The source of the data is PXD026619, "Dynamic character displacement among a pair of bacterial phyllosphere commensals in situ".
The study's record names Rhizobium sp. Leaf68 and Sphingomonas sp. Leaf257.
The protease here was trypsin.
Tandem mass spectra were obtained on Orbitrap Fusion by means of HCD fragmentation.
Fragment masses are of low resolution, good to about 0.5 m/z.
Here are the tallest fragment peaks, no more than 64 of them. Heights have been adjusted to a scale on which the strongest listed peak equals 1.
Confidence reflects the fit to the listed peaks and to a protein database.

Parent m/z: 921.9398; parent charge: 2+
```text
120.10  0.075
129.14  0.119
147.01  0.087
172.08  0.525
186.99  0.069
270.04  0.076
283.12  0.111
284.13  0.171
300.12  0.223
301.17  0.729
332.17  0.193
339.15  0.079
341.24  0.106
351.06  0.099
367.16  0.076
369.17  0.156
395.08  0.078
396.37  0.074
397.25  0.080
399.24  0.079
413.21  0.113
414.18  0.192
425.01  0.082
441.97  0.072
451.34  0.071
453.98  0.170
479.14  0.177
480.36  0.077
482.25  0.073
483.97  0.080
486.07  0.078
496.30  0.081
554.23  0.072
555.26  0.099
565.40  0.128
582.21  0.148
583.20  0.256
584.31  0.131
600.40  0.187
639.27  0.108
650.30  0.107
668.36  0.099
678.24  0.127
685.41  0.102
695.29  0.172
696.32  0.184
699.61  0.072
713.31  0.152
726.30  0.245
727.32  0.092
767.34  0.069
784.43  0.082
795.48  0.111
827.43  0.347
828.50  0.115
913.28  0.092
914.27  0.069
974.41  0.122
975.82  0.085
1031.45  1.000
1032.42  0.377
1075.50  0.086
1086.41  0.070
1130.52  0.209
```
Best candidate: NGELGELVGFTSC[Carbamidomethyl]FGQK
P(correct): 99%
Theoretical neutral mass: 1841.8618 Da; Explained intensity: 63%; Bonds covered: 12 of 16; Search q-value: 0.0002; Order not shown by the fragments: N1-G2, G5-L7, G15-Q16
Annotation: 120.10 = immonium F; 147.01 = y1; 172.08 = b2; 283.12 = b3-H2O; 284.13 = b3-NH3; 301.17 = b3; 332.17 = y3; 397.25 = b4-NH3; 414.18 = b4; 479.14 = y4; 582.21 = b6-H2O; 583.20 = b6-NH3; 584.31 = b6-NH3 isotope; 639.27 = y5; 685.41 = a7; 695.29 = b7-H2O; 696.32 = b7-NH3; 713.31 = b7; 726.30 = y6; 727.32 = y6 isotope; 784.43 = a8; 827.43 = y7; 828.50 = y7 isotope; 974.41 = y8; 1031.45 = y9; 1032.42 = y9 isotope; 1130.52 = y10